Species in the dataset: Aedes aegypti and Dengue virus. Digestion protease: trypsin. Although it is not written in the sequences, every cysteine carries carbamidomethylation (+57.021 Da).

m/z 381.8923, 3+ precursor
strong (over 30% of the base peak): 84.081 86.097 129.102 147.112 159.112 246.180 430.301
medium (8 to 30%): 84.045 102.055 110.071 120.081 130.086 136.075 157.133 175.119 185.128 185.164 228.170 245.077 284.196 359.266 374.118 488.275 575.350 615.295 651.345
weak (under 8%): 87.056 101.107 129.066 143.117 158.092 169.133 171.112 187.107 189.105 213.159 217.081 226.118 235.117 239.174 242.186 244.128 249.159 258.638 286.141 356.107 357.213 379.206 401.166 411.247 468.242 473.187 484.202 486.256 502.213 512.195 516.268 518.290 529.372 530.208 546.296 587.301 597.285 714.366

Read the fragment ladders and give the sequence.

The precursor at m/z 381.8923, charge 3+, has a neutral mass of 1142.655 Da.

y ions: C-terminus first, starting mass water plus a proton (19.018):
y1 147.112: +128.094 = K
y2 246.180: +99.068 = V
y3 359.266: +113.086 = L/I
y4 430.301: +71.035 = A
y5 529.372: +99.071 = V
Gap from the last y ion to MH+: 614.29 = unidentified residues

In the b series, reading runs from the N-terminus and begins at a proton (1.007):
b2 242.186: +241.179 = a gap that could be K + L/I
b3 357.213: +115.027 = D
b4 486.256: +129.043 = E
b5 615.295: +129.039 = E
b6 714.366: +99.071 = V

The steps fix [241.179]DEEVALVK, where a mass stands for residues that they leave open. Mass does not tell L from I, so L stands for either.

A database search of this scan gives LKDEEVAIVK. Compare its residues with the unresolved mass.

LK weighs 241.179, for the gap of 241.179.
Total: 1142.655 Da calculated, 1142.655 Da from the precursor.

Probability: 99%
Fragment matches: 86.097 (imm(L/I)), 129.102 (y(1)-H2O+), 84.081 (imm(K-NH3)), 246.180 (y(2)+), 147.112 (y(1)+), 430.301 (y(4)+), 130.086 (y(1)-NH3+), 185.128 (AI internal), 157.133 (AI-CO internal), 102.055 (imm(E)), 359.266 (y(3)+), 615.295 (b(5)+), 84.045 (imm(E-H2O)), 185.164 (IV-CO internal), 374.118 (DEE internal), 228.170 (y(2)-H2O+), 284.196 (VAI internal), 245.077 (DE internal), 529.372 (y(5)+), 502.213 (KDEE internal), 357.213 (b(3)+), 242.186 (b(2)+), 468.242 (b(4)-H2O+), 597.285 (b(5)-H2O+), 486.256 (b(4)+), 587.301 (a(5)+), 213.159 (IV internal), 171.112 (VA internal), 217.081 (DE-CO internal), 244.128 (KD internal), 714.366 (b(6)+), 143.117 (VA-CO internal), 473.187 (DEEV internal), 356.107 (DEE-H2O internal), 101.107 (imm(K)), 235.117 (b(4)-NH3++)